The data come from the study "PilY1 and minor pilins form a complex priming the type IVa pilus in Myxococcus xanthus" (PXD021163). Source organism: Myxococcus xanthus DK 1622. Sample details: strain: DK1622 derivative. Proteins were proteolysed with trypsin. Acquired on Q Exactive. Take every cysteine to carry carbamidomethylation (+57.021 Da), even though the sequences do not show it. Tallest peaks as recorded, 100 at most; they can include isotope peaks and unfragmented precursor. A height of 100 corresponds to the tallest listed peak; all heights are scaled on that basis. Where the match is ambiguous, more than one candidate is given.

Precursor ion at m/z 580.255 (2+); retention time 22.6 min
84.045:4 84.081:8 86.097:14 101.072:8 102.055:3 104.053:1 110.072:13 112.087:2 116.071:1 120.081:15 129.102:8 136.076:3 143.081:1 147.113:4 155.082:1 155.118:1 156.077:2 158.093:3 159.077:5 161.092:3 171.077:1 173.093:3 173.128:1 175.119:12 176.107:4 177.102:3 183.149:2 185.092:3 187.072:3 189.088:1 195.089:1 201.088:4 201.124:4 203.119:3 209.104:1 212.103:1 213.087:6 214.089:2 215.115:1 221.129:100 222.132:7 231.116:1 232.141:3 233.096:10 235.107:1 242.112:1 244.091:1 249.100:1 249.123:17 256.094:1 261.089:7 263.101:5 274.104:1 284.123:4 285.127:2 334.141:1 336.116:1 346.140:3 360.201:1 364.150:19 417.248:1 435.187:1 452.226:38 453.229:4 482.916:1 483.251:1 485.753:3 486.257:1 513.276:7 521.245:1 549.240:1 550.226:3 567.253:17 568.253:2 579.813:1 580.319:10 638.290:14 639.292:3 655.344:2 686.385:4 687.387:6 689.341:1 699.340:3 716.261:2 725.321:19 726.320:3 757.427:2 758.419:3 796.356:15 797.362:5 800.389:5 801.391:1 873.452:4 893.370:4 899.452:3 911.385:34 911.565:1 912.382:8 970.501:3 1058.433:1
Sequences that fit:
1. TFSADADGYGR (very high)
Modifications: none | Theoretical neutral mass: 1158.4942 Da | From protein: Short-chain dehydrogenase/reductase SDR (iso5, A0A7U3MY94) | Measured neutral mass: 1158.495 Da | Order taken from the database: T1-F2, S3-D5, G8-Y9
Annotated peaks: 221.129 a_2+, 452.226 y_4+, 911.385 y_9+, 567.253 y_5+, 249.123 b_2+, 120.081 Imm-F, 638.290 y_6+, 175.119 y_1+, 912.382 y_9+ isotope, 222.132 a_2+ isotope, 159.077 SA internal, 453.229 y_4+ isotope, 893.370 y_9-H2O+, 136.076 Imm-Y, 187.072 AD internal, 550.226 y_5-NH3+, 158.093 y_1-NH3+, 232.141 y_2+, 639.292 y_6+ isotope, 568.253 y_5+ isotope, 112.087 Imm-R-NH3, 549.240 y_5-H2O+, 231.116 b_2-H2O+, 215.115 y_2-NH3+, 274.104 SAD internal, 235.107 FS internal, 256.094 SAD-H2O internal, 244.091 ADG internal